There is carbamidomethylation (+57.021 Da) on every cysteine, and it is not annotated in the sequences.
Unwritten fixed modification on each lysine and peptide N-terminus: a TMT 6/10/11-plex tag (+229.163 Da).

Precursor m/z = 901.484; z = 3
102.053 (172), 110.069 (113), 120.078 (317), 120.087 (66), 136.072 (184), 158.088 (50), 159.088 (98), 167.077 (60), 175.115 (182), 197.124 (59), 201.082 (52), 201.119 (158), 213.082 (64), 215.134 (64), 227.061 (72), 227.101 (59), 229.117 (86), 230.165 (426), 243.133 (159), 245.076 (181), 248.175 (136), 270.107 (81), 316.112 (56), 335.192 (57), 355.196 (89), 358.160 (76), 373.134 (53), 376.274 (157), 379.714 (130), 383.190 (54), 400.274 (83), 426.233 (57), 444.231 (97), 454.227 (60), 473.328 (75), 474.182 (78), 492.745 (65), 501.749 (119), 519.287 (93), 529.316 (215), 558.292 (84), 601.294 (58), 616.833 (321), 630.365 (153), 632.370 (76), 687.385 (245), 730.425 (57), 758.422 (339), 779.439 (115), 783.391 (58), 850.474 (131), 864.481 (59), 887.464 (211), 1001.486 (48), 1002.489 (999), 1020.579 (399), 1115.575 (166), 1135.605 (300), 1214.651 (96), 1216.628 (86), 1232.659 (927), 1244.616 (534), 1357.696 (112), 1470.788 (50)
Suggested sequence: GIETGAEDLEILPN(deam)GLAFISSGLR
ID confidence: 0.90
Competing matches: none close
Modified residues: deamidation on N14 | Molecular formula: C117[13C]4H197N28[15N]O40 | Theoretical neutral mass: 2701.4377 Da | Matched intensity: 65% | Bond coverage: 17 of 23 | Source protein: Paraoxonase (PON1, Q2KIW1) | Taxon: Bos taurus | Precursor neutral mass: 2701.430 Da | Order not shown by the fragments: G1-I2, G15-L16, S20-R24
Marked peaks:
102.053 172 ?
110.069 113 ?
120.078 317 ?
120.087 66 ?
136.072 184 ?
158.088 50 ?
159.088 98 ?
167.077 60 ?
175.115 182 ?
197.124 59 ?
201.082 52 ?
201.119 158 ?
213.082 64 ?
215.134 64 ?
227.061 72 ?
227.101 59 ?
229.117 86 internal DL
230.165 426 ?
243.133 159 internal IE
245.076 181 internal ED
248.175 136 ?
270.107 81 internal PN(deam)G
316.112 56 internal AED
335.192 57 ?
355.196 89 ?
358.160 76 internal EDL
373.134 53 internal GAED
376.274 157 ?
379.714 130 ?
383.190 54 internal LPN(deam)G
400.274 83 b2
426.233 57 ?
444.231 97 ?
454.227 60 internal PN(deam)GLA
473.328 75 ?
474.182 78 ?
492.745 65 ?
501.749 119 ?
519.287 93 y5
529.316 215 b3
558.292 84 ?
601.294 58 internal PN(deam)GLAF
616.833 321 y12(2+)
630.365 153 b4
632.370 76 y6
687.385 245 b5
730.425 57 a6
758.422 339 b6
779.439 115 y7
783.391 58 ?
850.474 131 y8
864.481 59 ?
887.464 211 b7
1001.486 48 ?
1002.489 999 b8
1020.579 399 y10
1115.575 166 b9
1135.605 300 y11
1214.651 96 y12-18
1216.628 86 a10
1232.659 927 y12
1244.616 534 b10
1357.696 112 b11
1470.788 50 b12

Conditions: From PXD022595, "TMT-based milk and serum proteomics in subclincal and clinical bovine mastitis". Sampled organism(s): Bos taurus. The sample: material: serum. Peptides were produced with trypsin as the protease. Instrument: Q Exactive.